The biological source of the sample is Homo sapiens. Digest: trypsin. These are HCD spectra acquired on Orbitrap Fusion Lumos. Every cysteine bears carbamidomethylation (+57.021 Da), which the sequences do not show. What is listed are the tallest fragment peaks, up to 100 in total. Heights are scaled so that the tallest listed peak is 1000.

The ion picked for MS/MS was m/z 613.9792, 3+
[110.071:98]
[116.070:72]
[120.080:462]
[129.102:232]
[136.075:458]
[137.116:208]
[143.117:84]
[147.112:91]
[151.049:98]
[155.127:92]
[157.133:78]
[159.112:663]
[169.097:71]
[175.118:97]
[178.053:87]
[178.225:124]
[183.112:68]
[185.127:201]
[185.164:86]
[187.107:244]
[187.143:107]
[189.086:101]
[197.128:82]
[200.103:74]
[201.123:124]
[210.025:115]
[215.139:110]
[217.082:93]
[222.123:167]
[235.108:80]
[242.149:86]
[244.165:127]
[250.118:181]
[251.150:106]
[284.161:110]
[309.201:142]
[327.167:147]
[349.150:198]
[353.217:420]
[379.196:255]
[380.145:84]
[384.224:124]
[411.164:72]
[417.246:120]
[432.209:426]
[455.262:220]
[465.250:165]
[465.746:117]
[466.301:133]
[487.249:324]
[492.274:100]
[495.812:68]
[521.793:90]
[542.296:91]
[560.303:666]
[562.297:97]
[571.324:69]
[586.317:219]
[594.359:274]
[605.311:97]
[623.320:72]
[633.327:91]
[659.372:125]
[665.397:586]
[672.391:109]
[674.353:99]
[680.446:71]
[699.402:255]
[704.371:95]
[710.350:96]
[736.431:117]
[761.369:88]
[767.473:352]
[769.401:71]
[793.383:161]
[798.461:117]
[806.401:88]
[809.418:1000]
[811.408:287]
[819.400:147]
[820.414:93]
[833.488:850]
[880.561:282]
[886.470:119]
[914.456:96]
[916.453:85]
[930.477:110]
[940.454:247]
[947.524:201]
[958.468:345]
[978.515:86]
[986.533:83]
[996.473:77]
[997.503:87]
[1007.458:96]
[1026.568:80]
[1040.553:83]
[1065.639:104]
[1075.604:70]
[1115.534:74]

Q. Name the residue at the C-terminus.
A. Arginine, R.

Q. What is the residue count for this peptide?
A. The peptide has 17 residues.

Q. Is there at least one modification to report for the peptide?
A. Yes. To be listed: a heavy SILAC label on R17.

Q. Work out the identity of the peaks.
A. 185.127: y1; 353.217: y3; 466.301: y4; 594.359: y5; 665.397: y6; 736.431: y7; 833.488: y8; 417.246: y8++; 947.524: y9; 187.107: b2; 169.097: b2-H2O; 159.112: a2; 380.145: int(TDY); 384.224: int(AAQI); 136.075: immonium Y

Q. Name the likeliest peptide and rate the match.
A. SVTDYAQQNPAAQIPAR(+10) 99%

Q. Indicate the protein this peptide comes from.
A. Isoform 6 of Unconventional myosin-VI (MYO6, Q9UM54-6), residues 1142 to 1158.

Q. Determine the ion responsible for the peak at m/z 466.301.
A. Identity of m/z 466.301: y4 - the last 4 residues (IPAR), charge 1+.

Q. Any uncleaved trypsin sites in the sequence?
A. None present.

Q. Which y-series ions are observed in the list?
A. y1, y3, y4, y5, y6, y7, y8 and y9.